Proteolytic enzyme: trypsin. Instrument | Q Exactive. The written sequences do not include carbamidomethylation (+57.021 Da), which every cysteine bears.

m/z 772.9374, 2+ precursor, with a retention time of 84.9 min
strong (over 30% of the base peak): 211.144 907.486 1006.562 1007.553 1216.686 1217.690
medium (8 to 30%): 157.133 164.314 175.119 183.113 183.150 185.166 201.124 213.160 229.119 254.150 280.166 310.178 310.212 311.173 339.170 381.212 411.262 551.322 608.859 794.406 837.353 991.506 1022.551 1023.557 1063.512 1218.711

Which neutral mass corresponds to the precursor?
1543.860 Da, calculated as (m/z − 1.00728) × 2.

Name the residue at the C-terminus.
Lysine, K.

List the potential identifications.
#1 ISQPLVLQDGLAYK (confident)

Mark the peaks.
183.113 → b2-H2O
183.150 → internal PL-CO
185.166 → internal LV-CO
201.124 → b2
211.144 → internal PL
213.160 → internal LV
310.178 → y2
310.212 → internal PLV
311.173 → b3-H2O
381.212 → y3
551.322 → y5
608.859 → y11²⁺
794.406 → y7
907.486 → y8
1006.562 → y9
1216.686 → y11
1217.690 → b12-H2O

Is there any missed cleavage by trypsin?
Missed cleavages: none.